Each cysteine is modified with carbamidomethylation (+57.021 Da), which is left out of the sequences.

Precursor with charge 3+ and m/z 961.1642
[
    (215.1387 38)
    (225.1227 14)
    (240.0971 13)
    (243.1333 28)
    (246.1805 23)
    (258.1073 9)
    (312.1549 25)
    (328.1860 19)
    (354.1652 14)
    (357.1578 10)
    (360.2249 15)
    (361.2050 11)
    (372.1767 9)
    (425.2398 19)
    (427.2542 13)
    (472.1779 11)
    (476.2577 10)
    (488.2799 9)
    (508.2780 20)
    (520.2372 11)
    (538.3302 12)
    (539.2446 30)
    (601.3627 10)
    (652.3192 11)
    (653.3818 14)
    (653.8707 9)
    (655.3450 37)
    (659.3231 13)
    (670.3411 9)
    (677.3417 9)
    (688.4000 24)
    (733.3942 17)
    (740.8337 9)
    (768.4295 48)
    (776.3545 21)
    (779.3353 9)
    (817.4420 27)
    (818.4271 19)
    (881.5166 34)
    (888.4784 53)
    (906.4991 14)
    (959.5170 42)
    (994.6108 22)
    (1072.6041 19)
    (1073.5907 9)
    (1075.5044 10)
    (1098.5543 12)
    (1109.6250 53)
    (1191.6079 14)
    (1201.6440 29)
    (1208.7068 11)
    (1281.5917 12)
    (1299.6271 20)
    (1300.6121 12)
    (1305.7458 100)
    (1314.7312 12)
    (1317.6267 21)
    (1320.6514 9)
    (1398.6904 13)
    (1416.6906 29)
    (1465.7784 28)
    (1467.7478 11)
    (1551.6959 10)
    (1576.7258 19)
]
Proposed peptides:
1. ELEQGLQFEKDVCPVDLIIFFDVK [almost certain]
Elemental formula: C133H205N29O40S
Error: +3.1 ppm
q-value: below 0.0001
Source protein: Uncharacterized protein (A0A7M7QNT7)
Location: 94-117
Taxon: Nasonia vitripennis
Measured neutral mass: 2880.471 Da
Order not shown by the fragments: E1-L2, G5-L6, Q7-D11, V23-K24
Peak assignments: 215.1387 is a2 | 225.1227 is b2-H2O | 240.0971 is int(EQ-H2O) | 243.1333 is b2 | 246.1805 is y2 | 258.1073 is int(EQ) | 312.1549 is int(PVD) | 328.1860 is int(VDL) | 354.1652 is b3-H2O | 357.1578 is int(VCP) | 361.2050 is y3 | 372.1767 is b3 | 425.2398 is int(PVDL) | 508.2780 is y4 | 520.2372 is int(FEKD) | 539.2446 is b5-H2O | 652.3192 is b6-H2O | 653.3818 is y11++ | 655.3450 is y5 | 659.3231 is b11++ | 670.3411 is b6 | 733.3942 is y12++ | 768.4295 is y6 | 881.5166 is y7 | 994.6108 is y8 | 1109.6250 is y9 | 1191.6079 is y20++ | 1208.7068 is y10 | 1299.6271 is b11-H2O | 1300.6121 is b11-NH3 | 1305.7458 is y11 | 1317.6267 is b11 | 1398.6904 is b12-H2O | 1416.6906 is b12 | 1465.7784 is y12 | 1576.7258 is b13

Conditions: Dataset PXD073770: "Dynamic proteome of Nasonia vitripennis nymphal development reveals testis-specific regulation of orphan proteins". The sample derives from Nasonia vitripennis. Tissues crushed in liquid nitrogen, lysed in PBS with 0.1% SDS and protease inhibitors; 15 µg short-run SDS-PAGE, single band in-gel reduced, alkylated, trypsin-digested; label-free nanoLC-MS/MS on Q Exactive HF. Peptides were generated by digestion with trypsin. The mass spectrometer was Q Exactive HF.